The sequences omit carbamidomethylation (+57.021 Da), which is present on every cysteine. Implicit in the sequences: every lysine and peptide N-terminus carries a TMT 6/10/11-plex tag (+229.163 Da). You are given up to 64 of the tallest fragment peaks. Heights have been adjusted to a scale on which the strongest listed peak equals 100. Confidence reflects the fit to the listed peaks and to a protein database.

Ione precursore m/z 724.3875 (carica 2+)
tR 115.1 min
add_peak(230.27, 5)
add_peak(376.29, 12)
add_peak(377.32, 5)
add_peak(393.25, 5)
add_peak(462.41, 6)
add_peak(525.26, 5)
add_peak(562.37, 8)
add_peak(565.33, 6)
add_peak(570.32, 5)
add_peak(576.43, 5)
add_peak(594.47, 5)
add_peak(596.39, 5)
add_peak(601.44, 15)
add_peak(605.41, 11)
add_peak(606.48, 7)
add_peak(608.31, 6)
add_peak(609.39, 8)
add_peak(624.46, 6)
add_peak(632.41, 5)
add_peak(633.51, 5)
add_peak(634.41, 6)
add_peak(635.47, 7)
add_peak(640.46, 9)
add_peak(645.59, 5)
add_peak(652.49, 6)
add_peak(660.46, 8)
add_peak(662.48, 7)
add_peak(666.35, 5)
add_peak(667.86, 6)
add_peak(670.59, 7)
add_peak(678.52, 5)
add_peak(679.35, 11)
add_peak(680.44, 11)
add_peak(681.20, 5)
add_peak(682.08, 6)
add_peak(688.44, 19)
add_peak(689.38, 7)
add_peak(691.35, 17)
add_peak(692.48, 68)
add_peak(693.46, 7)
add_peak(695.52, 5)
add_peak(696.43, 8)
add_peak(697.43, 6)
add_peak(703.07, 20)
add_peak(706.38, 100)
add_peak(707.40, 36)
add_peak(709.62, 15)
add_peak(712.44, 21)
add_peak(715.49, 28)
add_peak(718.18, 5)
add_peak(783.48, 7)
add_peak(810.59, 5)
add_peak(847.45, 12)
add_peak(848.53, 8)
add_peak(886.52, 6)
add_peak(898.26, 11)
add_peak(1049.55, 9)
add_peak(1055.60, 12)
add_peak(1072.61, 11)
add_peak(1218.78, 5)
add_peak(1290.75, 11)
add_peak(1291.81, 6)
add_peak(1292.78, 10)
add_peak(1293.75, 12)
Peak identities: {"y(1)": 376.29, "y(3)": 562.37, "y(4)": 709.62, "y(7)": 1055.60, "b(1)": 393.25, "b(3)": 640.46, "b(5)": 886.52, "b(7)": 1072.61, "y(4)-H2O": 691.35, "y(4)-NH3": 692.48, "b(2)-H2O": 462.41, "p-H2O 2+": 715.49, "y(4)-NH3 isotope": 693.46}
Top candidate: YSCVFGEK (0.95)
PTMs: only the fixed ones
Source protein: Embigin (Emb, P21995)
Species: Mus musculus

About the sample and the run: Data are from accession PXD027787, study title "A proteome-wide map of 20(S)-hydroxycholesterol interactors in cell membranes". Species of origin: Mus musculus. The sample: strain: NIH3T3; material: cell lysate; extract: biotinylated 20(S)-hydroxycholesterol probe pulldown; method: TMT10plex labelling, real-time search. The protease used was trypsin. How were the ions fragmented? By CID. Fragment masses are of low resolution, good to about 0.5 m/z.